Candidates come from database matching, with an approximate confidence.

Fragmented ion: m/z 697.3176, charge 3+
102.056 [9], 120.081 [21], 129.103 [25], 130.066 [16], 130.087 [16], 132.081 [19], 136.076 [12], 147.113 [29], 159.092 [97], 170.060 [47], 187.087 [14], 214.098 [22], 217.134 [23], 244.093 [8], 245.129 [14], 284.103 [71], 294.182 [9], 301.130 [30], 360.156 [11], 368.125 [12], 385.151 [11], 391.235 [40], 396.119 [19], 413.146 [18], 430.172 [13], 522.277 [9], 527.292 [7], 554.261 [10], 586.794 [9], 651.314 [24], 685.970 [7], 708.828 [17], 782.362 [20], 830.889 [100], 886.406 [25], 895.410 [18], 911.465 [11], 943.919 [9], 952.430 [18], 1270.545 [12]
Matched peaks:
* 102.056 = imm. E
* 120.081 = imm. F
* 129.103 = y1-H2O
* 130.087 = y1-NH3
* 136.076 = imm. Y
* 147.113 = y1
* 159.092 = imm. W
* 217.134 = int PF-CO
* 244.093 = int NE
* 245.129 = int PF
* 284.103 = b2-NH3
* 294.182 = y2
* 301.130 = b2
* 360.156 = int PFD
* 391.235 = y3
* 413.146 = b3-NH3
* 430.172 = b3
* 522.277 = y4
* 554.261 = y13+++
* 586.794 = y9++
* 651.314 = y5
* 708.828 = y11++
* 782.362 = y12++
* 830.889 = y13++
* 886.406 = y14-H2O++
* 895.410 = y14++
* 943.919 = y15-NH3++
* 952.430 = y15++
Leading candidate: WNEPFDETYTREMPFK
Reliability: 0.99
Formula: C96H132N22O29S
Calculated mass: 2088.9251 Da
Protein: Serpin B9 (SERPINB9, P50453)
Position in protein: 171-186
Order taken from the database: D6-E7, T8-R11

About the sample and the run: The specimen is from Homo sapiens. Protease for the digest: trypsin. The peptide ions were fragmented by HCD.